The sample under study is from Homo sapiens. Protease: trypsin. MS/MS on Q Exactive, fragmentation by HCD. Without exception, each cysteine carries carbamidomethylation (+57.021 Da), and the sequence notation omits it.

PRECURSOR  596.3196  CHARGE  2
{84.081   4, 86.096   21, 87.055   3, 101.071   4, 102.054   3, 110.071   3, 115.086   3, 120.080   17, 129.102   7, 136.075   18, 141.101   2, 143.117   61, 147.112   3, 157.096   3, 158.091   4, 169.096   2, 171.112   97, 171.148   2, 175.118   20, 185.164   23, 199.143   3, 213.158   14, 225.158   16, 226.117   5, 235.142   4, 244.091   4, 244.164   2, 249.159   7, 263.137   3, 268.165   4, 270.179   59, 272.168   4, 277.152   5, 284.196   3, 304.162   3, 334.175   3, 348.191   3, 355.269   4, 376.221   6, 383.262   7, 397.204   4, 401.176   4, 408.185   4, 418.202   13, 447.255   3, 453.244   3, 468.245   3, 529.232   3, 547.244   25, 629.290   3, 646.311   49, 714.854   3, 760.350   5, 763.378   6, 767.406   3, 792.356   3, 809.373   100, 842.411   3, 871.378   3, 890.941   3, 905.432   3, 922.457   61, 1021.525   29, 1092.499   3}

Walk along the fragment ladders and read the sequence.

The neutral mass of the precursor (m/z 596.3196, 2+) is 1190.625 Da.

The y-ion series, read from the C-terminus, with a start of 19.018 (water plus a proton):
y1 175.118: +156.100 = R
y2 304.162: +129.044 = E
y3 418.202: +114.040 = N
y4 547.244: +129.042 = E
y5 646.311: +99.067 = V
y6 809.373: +163.062 = Y
y7 922.457: +113.084 = L/I
y8 1021.525: +99.068 = V
Gap from the last y ion to MH+: 170.11 = a gap, perhaps A + V, or G + L/I

From the N-terminus, the b series, with one proton (1.007) as its origin:
b2 171.112: +170.105 = a gap, perhaps A + V, or G + L/I
b3 270.179: +99.067 = V
b4 383.262: +113.083 = L/I

Putting the steps together: {170.105}VLYVENER. This is not a full sequence. L stands for leucine or isoleucine, which have the same mass.

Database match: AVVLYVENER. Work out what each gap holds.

170.105 Da is AV, whose residues add up to 170.106.
Peptide mass: 1190.630 Da (calculated).

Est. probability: 99%
Peak annotations: 86.096 [imm L/I] | 87.055 [imm N] | 102.054 [imm E] | 136.075 [imm Y] | 143.117 [a2] | 158.091 [y1-NH3] | 171.112 [b2] | 171.148 [internal VV-CO] | 175.118 [y1] | 185.164 [internal VL-CO] | 199.143 [internal VV] | 213.158 [internal VL] | 235.142 [internal YV-CO] | 244.091 [internal EN] | 249.159 [internal LY-CO] | 263.137 [internal YV] | 270.179 [b3] | 277.152 [internal LY] | 304.162 [y2] | 355.269 [a4] | 376.221 [internal VLY] | 383.262 [b4] | 401.176 [y3-NH3] | 418.202 [y3] | 529.232 [y4-H2O] | 547.244 [y4] | 629.290 [y5-NH3] | 646.311 [y5] | 809.373 [y6] | 905.432 [y7-NH3] | 922.457 [y7] | 1021.525 [y8]